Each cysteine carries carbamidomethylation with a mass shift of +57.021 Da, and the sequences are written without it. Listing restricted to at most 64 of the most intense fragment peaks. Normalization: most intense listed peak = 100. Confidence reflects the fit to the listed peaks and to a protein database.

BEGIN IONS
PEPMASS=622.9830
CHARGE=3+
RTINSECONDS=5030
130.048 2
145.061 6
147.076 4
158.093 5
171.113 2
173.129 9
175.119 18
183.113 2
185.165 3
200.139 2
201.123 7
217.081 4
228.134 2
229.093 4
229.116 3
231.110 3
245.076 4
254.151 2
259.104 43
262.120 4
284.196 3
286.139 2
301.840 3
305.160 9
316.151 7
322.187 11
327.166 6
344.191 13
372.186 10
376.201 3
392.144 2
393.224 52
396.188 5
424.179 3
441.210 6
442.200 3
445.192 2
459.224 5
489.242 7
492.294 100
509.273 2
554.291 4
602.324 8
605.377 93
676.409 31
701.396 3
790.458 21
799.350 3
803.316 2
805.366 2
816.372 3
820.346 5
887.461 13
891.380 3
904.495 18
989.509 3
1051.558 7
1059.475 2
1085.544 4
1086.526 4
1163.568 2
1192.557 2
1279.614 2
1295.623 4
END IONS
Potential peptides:
- SGNISLDEFNNALVAFR (firm)
Modifications: none; Molecular formula: C82H127N23O27; Monoisotopic mass: 1865.9272 Da; Error: -0.0 ppm; Backbone bonds with an ion: 14 of 16; Protein match: EF-hand domain-containing protein (SMACR_04280, A0A8S9A3X5); Location: 234-250; Taxon: Sordaria macrospora; Residues the ladder does not order: S1-G2, D7-E8
Peak annotations: b2 = 145.061 | y1-NH3 = 158.093 | int. VA = 171.113 | int. IS-CO = 173.129 | y1 = 175.119 | int. IS-H2O = 183.113 | int. NI-CO = 200.139 | int. IS = 201.123 | int. DE-CO = 217.081 | int. NI = 228.134 | int. NN = 229.093 | int. LD = 229.116 | a3 = 231.110 | int. DE = 245.076 | b3 = 259.104 | int. FN = 262.120 | int. ALV = 284.196 | y2-NH3 = 305.160 | int. SLD = 316.151 | y2 = 322.187 | a4 = 344.191 | b4 = 372.186 | y3-NH3 = 376.201 | int. DEF = 392.144 | y3 = 393.224 | b5-H2O = 441.210 | b5-NH3 = 442.200 | int. SLDE = 445.192 | b5 = 459.224 | y4 = 492.294 | b6-H2O = 554.291 | y5 = 605.377 | y6 = 676.409 | y7 = 790.458 | b8-NH3 = 799.350 | b8 = 816.372 | y8-NH3 = 887.461 | y8 = 904.495 | y9 = 1051.558 | b10-H2O = 1059.475 | y10-NH3 = 1163.568 | y11 = 1295.623

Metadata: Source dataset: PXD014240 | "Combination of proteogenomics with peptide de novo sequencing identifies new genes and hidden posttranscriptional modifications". Source species: Sordaria macrospora. Enzyme: trypsin.